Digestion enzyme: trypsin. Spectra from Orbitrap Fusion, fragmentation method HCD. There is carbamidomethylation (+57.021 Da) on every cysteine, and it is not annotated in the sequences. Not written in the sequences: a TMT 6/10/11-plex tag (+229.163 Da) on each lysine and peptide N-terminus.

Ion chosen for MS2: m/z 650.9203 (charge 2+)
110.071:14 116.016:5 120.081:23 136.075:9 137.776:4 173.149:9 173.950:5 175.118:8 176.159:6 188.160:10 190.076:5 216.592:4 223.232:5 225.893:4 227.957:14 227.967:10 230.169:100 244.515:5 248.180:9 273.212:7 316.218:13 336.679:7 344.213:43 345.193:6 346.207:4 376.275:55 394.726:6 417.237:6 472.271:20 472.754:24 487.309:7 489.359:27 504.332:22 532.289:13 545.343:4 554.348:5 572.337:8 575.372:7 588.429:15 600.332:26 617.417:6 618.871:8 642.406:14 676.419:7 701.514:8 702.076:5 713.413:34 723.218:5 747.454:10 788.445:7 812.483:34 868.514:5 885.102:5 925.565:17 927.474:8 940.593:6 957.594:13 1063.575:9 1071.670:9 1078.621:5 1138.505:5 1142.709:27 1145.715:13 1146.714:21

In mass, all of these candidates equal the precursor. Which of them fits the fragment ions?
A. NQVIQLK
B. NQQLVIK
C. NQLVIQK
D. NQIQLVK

B - NQQLVIK. Ion types: b and y; matched: 7 for A, 10 for B, 6 for C and 6 for D.

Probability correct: 0.99
Peak identities: 230.169 = intact tag, 316.218 = a1+, 344.213 = b1+, 376.275 = y1+, 472.271 = b2+, 489.359 = y2+, 572.337 = a3+, 588.429 = y3+, 600.332 = b3+, 642.406 = p-NH3++, 701.514 = y4+, 713.413 = b4+, 812.483 = b5+, 925.565 = b6+, 940.593 = y6-NH3+